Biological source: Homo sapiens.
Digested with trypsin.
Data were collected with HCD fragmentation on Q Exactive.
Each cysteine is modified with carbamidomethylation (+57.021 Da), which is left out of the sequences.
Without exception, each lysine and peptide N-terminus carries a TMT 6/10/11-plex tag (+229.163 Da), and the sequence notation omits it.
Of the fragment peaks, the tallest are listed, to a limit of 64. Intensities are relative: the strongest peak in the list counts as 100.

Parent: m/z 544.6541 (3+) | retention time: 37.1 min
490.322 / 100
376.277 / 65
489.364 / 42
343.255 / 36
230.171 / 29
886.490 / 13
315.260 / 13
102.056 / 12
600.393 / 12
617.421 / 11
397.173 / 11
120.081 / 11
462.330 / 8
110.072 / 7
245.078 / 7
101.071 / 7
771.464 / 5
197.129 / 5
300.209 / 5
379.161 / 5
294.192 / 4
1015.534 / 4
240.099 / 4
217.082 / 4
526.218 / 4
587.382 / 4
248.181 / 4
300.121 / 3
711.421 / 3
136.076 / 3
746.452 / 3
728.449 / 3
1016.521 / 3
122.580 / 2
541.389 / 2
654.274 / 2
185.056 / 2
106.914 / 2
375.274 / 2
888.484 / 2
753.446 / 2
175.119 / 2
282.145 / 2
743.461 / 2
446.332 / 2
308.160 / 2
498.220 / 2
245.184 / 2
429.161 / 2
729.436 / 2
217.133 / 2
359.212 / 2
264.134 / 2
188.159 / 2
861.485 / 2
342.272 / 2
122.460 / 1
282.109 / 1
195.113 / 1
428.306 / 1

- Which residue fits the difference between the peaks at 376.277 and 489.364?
  The difference is 113.087, which corresponds to leucine or isoleucine (L/I), residue mass 113.084.

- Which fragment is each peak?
  y1+ +K at 376.277, y2+ +L at 489.364, y2++ at 245.184, y3+ +Q at 617.421, y5+ +DE at 861.485, b1+ +I at 343.255, b2+ +F at 490.322, b3+ +P at 587.382, b5+ +PS at 771.464, b6+ +D at 886.490, b7+ +E at 1015.534, y3-NH3+ at 600.393, y4-H2O+ at 728.449, y4-NH3+ at 729.436, b5-H2O+ at 753.446, a1+ at 315.260, a2+ at 462.330, internal PP at 195.113, internal DE-CO at 217.082, internal DE at 245.078, internal PPS-H2O at 264.134, internal PSD-H2O at 282.109, internal PPS at 282.145, internal PSD at 300.121, internal PPSD at 397.173, internal PSDE at 429.161, internal PPSDE at 526.218, internal PPSDEQ at 654.274, immonium Q at 101.071, immonium E at 102.056, immonium F at 120.081, intact tag at 230.171

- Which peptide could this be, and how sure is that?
  IFPPSDEQLK, near certain

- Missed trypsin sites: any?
  No.

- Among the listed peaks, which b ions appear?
  b1, b2, b3, b5, b6 and b7.

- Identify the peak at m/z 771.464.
  You are looking at b5+ at m/z 771.464, which corresponds to the first 5 residues (IFPPS), charge 1+.